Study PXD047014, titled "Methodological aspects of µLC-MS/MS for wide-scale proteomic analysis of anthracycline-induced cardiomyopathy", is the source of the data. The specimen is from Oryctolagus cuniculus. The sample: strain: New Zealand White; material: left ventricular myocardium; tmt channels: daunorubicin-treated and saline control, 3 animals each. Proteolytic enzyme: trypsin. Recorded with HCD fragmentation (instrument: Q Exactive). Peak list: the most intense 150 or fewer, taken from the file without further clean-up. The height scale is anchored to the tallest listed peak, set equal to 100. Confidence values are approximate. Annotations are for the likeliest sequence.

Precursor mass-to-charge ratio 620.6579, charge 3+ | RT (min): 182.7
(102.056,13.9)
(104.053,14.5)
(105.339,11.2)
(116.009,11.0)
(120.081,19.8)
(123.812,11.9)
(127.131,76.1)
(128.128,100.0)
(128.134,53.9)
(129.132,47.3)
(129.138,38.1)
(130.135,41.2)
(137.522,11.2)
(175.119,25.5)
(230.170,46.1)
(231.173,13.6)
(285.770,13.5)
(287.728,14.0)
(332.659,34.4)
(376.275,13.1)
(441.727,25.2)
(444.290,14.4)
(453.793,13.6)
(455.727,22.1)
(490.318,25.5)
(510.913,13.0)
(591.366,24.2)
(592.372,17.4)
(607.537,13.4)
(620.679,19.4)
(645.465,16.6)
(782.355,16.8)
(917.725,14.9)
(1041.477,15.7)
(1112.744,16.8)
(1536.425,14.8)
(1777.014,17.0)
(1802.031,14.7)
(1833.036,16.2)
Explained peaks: {"102.06": "imm. E", "104.05": "imm. M", "120.08": "imm. F", "127.13": "tag reporter", "128.13": "tag reporter", "128.13": "tag reporter", "129.13": "tag reporter", "129.14": "tag reporter", "130.14": "tag reporter", "230.17": "whole tag", "231.17": "whole tag iso1", "332.66": "b3++", "376.28": "y1", "455.73": "b5++", "490.32": "y2", "591.37": "y3", "592.37": "y3 iso1"}
ID: [TMT6plex]-RC[Methylthio]EFVMEVTNK[TMT6plex]
Assignment confidence: very strong
Mods: a TMT 6/10/11-plex tag on the N-terminus, methylthio (MMTS) blocking on C2 and a TMT 6/10/11-plex tag on K11
Formula: C74[13C]8H136N18[15N]2O22S3
Calculated mass: 1858.9509 Da
Precursor error: +0.5 ppm
Cleavages seen: 5 of 10
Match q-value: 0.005
Source protein: UTP--glucose-1-phosphate uridylyltransferase (UGP2, G1TI71)
Residues: 284-294
Order not fixed by the main ion series: R1-E3, F4-V5, M6-V8